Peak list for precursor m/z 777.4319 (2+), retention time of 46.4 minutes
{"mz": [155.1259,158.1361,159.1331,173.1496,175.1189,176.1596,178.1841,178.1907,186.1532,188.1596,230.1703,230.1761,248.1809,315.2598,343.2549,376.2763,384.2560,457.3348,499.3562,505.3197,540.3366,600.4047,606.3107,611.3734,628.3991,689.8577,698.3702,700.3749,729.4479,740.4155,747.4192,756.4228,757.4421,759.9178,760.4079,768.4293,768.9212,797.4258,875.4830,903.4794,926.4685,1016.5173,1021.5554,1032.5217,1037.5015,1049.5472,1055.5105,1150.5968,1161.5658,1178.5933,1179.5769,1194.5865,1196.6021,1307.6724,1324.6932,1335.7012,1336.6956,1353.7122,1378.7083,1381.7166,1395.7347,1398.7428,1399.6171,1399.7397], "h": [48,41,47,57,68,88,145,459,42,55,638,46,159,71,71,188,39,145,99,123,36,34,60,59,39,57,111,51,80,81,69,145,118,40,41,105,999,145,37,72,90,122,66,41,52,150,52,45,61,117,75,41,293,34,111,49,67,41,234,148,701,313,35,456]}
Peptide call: (tmt)-IREEYEEK(tmt)
Assignment confidence: very high
PTMs: a TMT 6/10/11-plex tag on the N-terminus and a TMT 6/10/11-plex tag on K8
Elemental formula: C63[13C]8H114N14[15N]2O22
Calculated monoisotopic mass: 1552.8503 Da
Matched intensity: 44%
Protein match: GTPase IMAP family member 4 (GIMAP4, Q9NUV9)
Taxon: Homo sapiens
Measured neutral mass: 1552.849 Da
Residues the ladder does not order: Y5-E6
What each peak is: whole tag = 230.17; a1+ = 315.26; b1+ = 343.25; y1+ = 376.28; b2+ = 499.36; y2+ = 505.32; a3+ = 600.40; y7++ = 606.31; b3-NH3+ = 611.37; b3+ = 628.40; a4+ = 729.45; b4-NH3+ = 740.42; b4+ = 757.44; parent-H2O++ = 768.43; parent-NH3++ = 768.92; y4+ = 797.43; b5-NH3+ = 903.48; y5+ = 926.47; a6+ = 1021.56; b6-NH3+ = 1032.52; y6-H2O+ = 1037.50; b6+ = 1049.55; y6+ = 1055.51; a7+ = 1150.60; b7-NH3+ = 1161.57; b7+ = 1178.59; y7-NH3+ = 1194.59

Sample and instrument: In terms of species, the sample is from Homo sapiens. The study examines how exposure to conventional glucose-based peritoneal dialysis fluid changes the proteome of peritoneal vascular endothelium. Omental arterioles were micro-dissected from biopsies of children on peritoneal dialysis and of age-matched controls with normal renal function, then compared by TMT multiplexed proteomics; a parallel in vitro endothelial cell model tested dialysis fluid with and without alanyl-glutamine. The proteins were cleaved with trypsin. Acquisition details: instrument Q Exactive, fragmentation HCD.